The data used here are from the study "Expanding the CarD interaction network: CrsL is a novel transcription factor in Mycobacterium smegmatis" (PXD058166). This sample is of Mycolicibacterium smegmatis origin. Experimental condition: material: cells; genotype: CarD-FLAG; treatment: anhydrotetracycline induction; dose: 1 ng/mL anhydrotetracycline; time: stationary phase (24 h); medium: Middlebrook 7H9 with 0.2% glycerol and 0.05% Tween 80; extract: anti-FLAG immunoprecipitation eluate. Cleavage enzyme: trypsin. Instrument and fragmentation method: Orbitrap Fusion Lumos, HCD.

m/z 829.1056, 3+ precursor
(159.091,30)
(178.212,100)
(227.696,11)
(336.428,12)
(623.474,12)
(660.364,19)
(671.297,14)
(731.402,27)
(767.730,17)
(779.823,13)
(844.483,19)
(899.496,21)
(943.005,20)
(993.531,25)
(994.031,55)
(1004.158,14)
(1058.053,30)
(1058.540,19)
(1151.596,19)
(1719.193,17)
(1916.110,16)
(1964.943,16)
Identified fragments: 159.09 is W immonium, 660.36 is y5, 731.40 is y6, 767.73 is y21^3, 844.48 is y7, 899.50 is y17^2, 943.01 is y18^2, 993.53 is y19^2, 994.03 is y19^2 M+1, 1058.05 is y20^2
Top candidate: LAWETSAAERAELAAALADIERK
Est. probability: 0.90
Modifications: none
Formula: C108H177N31O36
Mass error: -0.9 ppm
Taxon: Mycolicibacterium smegmatis
Measured neutral mass: 2484.295 Da
Stretches of unproven order: L1-A2, A7-A16, D19-K23